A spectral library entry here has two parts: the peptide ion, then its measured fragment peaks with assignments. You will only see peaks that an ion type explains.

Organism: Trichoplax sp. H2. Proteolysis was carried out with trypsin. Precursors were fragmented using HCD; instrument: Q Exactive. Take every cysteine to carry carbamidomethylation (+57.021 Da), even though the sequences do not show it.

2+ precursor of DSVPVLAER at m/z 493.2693
70.066 186 (imm P), 72.081 999 (imm V), 86.097 687 (imm L/I), 169.134 158 (internal-VP-CO), 175.072 18 (a2+), 175.118 74 (y1+)
185.055 33 (b2-H2O+), 185.129 17 (internal-LA), 197.128 84 (internal-VP), 203.066 99 (b2+), 284.123 108 (b3-H2O+), 310.213 15 (internal-PVL)
342.704 174 (y6++), 358.171 20 (y3-NH3+), 471.253 28 (y4-NH3+), 488.282 196 (y4+), 587.352 50 (y5+), 684.403 473 (y6+)
Est. probability: 99%

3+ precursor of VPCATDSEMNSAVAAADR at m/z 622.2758
87.056 232 (imm N), 88.040 64 (imm D), 102.055 324 (imm E), 104.053 743 (imm M), 169.133 85 (a2+), 175.119 566 (y1+)
197.128 427 (b2+), 273.119 80 (y2-NH3+), 361.183 175 (y3+), 432.219 331 (y4+), 503.256 999 (y5+), 602.325 455 (y6+)
673.358 248 (y7+), 842.338 78 (b8-H2O+), 860.344 355 (b8+)
Est. probability: 99%

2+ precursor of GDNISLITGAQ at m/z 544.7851
84.045 132 (imm Q-NH3), 86.097 999 (imm L/I), 87.056 232 (imm N), 88.040 23 (imm D), 101.071 65 (imm Q), 130.050 183 (y1-NH3+)
147.076 522 (y1+), 218.113 96 (y2+), 275.135 39 (y3+), 287.098 84 (b3+), 343.198 23 (internal-ITGA), 372.187 26 (a4+)
376.182 187 (y4+), 400.181 34 (b4+), 489.268 42 (y5+)
Est. probability: 99%